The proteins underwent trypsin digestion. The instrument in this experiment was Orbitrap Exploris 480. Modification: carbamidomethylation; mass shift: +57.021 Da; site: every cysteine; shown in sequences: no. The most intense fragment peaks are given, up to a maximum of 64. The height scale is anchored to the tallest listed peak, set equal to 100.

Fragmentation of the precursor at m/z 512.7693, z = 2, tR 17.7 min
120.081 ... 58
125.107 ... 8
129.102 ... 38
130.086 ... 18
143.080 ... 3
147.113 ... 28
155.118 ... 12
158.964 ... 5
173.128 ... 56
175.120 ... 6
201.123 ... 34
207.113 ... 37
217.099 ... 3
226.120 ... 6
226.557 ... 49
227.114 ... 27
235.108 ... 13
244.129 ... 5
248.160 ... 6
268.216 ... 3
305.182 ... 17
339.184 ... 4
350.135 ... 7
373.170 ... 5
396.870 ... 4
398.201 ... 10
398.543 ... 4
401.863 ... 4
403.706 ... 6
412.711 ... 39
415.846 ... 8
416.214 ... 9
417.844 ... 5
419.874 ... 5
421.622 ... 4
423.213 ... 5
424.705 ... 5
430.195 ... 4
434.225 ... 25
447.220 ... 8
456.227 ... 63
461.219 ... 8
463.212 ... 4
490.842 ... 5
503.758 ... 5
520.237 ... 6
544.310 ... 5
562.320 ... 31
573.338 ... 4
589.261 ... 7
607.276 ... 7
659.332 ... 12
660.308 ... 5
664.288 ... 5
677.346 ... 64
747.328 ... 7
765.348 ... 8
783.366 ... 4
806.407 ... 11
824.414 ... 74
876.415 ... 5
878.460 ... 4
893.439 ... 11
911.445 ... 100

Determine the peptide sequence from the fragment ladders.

Charge 2+ and m/z 512.7693 put the neutral mass of the precursor at 1023.524 Da.

In the y series, reading runs from the C-terminus and begins at water plus a proton (19.018):
y1 147.113: +128.095 = K
y2 248.160: +101.047 = T
y3 305.182: +57.022 = G
y4 434.225: +129.043 = E
y5 562.320: +128.095 = K
y6 677.346: +115.026 = D
y7 824.414: +147.068 = F
y8 911.445: +87.031 = S
MH+ minus the last y ion: 113.09 = L/I

The matched peptide reads LSFDKEGTK and has a calculated mass of 1023.524 Da. Note that the steps do not separate L from I.

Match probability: 99%
Peak identities: 120.081 = Imm-F, 129.102 = y1-H2O, 130.086 = y1-NH3, 147.113 = y1, 173.128 = a2, 201.123 = b2, 207.113 = int(SF-CO), 217.099 = int(SF-H2O), 235.108 = int(SF), 244.129 = int(DK), 248.160 = y2, 305.182 = y3, 350.135 = int(SFD), 373.170 = int(DKE), 403.706 = y7-H2O²⁺, 412.711 = y7²⁺, 416.214 = y4-H2O, 430.195 = int(DKEG), 434.225 = y4, 447.220 = y8-H2O²⁺, 456.227 = y8²⁺, 503.758 = precursor-H2O²⁺, 520.237 = int(FDKE), 544.310 = y5-H2O, 562.320 = y5, 659.332 = y6-H2O, 677.346 = y6, 806.407 = y7-H2O, 824.414 = y7, 893.439 = y8-H2O, 911.445 = y8